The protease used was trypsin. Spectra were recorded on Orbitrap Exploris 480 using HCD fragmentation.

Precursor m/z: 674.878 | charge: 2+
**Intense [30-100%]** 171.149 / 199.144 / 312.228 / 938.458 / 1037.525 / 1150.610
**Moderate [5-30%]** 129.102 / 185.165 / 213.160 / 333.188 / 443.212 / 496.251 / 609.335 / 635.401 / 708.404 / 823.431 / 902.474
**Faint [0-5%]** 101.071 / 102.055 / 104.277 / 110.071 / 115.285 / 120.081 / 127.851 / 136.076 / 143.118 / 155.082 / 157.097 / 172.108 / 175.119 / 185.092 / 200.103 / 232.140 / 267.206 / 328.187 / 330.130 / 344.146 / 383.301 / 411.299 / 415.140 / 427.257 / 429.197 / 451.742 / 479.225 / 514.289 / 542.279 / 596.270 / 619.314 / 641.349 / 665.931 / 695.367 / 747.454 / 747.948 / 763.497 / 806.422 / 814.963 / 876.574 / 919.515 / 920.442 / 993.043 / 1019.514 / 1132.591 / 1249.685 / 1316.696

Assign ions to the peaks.
| m/z | ion |
|---|---|
| 175.119 | y1 +R |
| 232.140 | y2 +G |
| 333.188 | y3 +T |
| 496.251 | y4 +Y |
| 609.335 | y5 +L |
| 708.404 | y6 +V |
| 823.431 | y7 +D |
| 938.458 | y8 +D |
| 1037.525 | y9 +V |
| 1150.610 | y10 +L |
| 1249.685 | y11 +V |
| 199.144 | b2 +VV |
| 312.228 | b3 +L |
| 411.299 | b4 +V |
| 641.349 | b6 +DD |
| 479.225 | y4-NH3 |
| 920.442 | y8-H2O |
| 1019.514 | y9-H2O |
| 1132.591 | y10-H2O |
| 171.149 | a2 |
| 383.301 | a4 |
| 185.165 | internal VL-CO |
| 213.160 | internal VL |
| 328.187 | internal LVD |
| 330.130 | internal VDD |
| 427.257 | internal VLVD |
| 429.197 | internal VDDV |
| 443.212 | internal LVDD |
| 136.076 | immonium Y |

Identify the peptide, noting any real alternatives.
VVLVDDVLYTGR (99%)